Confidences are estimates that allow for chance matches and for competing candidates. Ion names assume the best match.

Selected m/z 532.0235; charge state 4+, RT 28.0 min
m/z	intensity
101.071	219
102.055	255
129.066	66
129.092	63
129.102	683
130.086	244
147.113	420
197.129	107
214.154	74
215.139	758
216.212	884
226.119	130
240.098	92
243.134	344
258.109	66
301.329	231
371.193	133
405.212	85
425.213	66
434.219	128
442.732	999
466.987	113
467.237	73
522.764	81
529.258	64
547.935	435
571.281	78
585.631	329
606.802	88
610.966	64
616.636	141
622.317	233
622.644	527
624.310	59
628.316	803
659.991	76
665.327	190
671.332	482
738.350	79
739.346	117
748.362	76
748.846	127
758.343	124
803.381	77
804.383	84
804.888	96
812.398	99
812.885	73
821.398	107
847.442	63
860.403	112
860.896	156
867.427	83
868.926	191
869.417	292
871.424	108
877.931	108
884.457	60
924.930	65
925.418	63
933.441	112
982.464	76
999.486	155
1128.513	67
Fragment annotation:
- 147.11: y1
- 405.21: y4
- 884.46: y8
- 442.73: y8^2
- 571.28: y11^2
- 606.80: y12^2
- 821.40: y16^2
- 547.94: y16^3
- 585.63: y17^3
- 628.32: y18^3
- 243.13: b2
- 371.19: b3
- 129.10: y1-H2O
- 130.09: y1-NH3
- 867.43: y8-NH3
- 434.22: y8-NH3^2
- 812.40: y16-H2O^2
- 812.89: y16-NH3^2
- 215.14: a2
- 129.07: AG internal
- 240.10: EQ-H2O internal
- 258.11: EQ internal
- 624.31: PRPESG internal
- 101.07: immonium Q
- 102.06: immonium E
Peptide call: LEQLGSREAGAEPRPESGNK
Posterior probability: 99%
Formula: C87H145N29O33; Monoisotopic mass: 2124.0560 Da; Explained intensity: 53%; Cleavages seen: 8 of 19; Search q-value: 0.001; Species: Mus musculus; Precursor neutral mass: 2124.065 Da; Order not shown by the fragments: L1-E2, G5-E8, G10-E12, P13-E16, S17-N19

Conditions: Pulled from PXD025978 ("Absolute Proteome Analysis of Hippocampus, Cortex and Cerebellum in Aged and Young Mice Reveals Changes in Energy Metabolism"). The sample was obtained from Mus musculus. Label-free total protein approach proteomics comparing young (1 month) and aged (22 month) mouse brains. Hippocampus, frontal cortex and cerebellum from five animals per age group were analysed to assess age-related changes in energy metabolism and neurotransmission proteins. Sample details: strain: C57BL/10J; extract: SDS lysate, MED FASP LysC and trypsin digest. Enzyme used for proteolysis: trypsin. The spectra come from Q Exactive HF, and fragmentation was by HCD.